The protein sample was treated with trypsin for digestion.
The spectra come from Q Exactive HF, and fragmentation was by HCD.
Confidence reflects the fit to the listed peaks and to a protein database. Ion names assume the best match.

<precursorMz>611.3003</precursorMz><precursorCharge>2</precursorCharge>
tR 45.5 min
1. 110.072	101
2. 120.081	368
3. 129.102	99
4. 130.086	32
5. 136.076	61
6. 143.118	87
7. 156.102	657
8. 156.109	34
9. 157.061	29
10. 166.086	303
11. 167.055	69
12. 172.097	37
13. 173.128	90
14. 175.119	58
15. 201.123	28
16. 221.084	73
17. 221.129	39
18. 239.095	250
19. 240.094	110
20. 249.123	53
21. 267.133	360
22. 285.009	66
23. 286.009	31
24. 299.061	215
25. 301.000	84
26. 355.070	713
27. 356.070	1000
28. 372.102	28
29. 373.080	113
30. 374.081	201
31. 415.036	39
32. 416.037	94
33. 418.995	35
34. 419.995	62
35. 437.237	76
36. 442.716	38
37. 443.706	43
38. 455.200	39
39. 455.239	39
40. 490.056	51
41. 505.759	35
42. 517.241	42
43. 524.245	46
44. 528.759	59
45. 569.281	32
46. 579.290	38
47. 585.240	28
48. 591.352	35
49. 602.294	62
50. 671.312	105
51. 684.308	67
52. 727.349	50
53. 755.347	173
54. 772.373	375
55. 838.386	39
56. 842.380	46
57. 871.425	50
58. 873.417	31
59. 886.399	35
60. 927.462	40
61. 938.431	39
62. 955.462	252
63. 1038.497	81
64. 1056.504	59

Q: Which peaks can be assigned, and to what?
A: 120.081: immonium F, 267.133: y2, 166.086: y1, 955.462: b8, 755.347: b7, 110.072: immonium H, 143.118: a2, 1038.497: b9-H2O, 684.308: b6, 602.294: precursor-H2O++, 1056.504: b9, 528.759: b9++, 249.123: y2-H2O, 727.349: a7, 443.706: y7-H2O++, 517.241: y8-H2O++, 927.462: a8, 938.431: b8-NH3, 455.239: b4, 886.399: y7-H2O, 569.281: b5

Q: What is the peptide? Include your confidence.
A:
#1 GIFHNDAK(lac)TF, probability 0.90